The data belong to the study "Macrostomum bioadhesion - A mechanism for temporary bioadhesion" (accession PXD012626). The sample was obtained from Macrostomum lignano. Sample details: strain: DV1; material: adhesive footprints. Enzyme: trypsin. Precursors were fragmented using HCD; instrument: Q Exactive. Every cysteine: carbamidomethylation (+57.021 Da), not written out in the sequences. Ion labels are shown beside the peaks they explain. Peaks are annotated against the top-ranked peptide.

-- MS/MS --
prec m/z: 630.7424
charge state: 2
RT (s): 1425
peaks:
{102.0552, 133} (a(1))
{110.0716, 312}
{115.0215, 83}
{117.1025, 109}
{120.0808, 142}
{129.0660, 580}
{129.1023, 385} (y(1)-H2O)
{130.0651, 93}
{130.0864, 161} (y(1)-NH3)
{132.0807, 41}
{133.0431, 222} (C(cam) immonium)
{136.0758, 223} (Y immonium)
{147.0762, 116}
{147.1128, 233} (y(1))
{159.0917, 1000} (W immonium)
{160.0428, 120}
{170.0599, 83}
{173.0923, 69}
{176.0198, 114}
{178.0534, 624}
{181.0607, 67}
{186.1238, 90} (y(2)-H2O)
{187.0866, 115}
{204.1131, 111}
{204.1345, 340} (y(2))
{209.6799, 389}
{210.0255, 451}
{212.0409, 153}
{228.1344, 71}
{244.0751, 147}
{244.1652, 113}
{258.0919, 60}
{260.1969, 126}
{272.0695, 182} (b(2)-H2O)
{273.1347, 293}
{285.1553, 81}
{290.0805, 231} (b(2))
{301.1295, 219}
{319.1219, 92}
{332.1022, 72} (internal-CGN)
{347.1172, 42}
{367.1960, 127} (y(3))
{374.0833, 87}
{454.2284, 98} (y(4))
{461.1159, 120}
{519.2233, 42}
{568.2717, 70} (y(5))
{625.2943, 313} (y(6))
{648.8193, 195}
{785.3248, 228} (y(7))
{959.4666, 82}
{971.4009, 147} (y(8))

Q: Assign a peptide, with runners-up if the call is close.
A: {"ECWCGNSYGK": "almost certain"}

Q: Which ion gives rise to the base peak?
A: m/z 159.0917, ion W immonium, the immonium ion of tryptophan.

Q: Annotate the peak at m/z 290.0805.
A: The peak at m/z 290.0805 is the ion b(2), which here means the first 2 residues (EC), charge 1+.

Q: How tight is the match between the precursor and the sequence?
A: From the calculated m/z, 630.7422, an error of +0.2 ppm follows.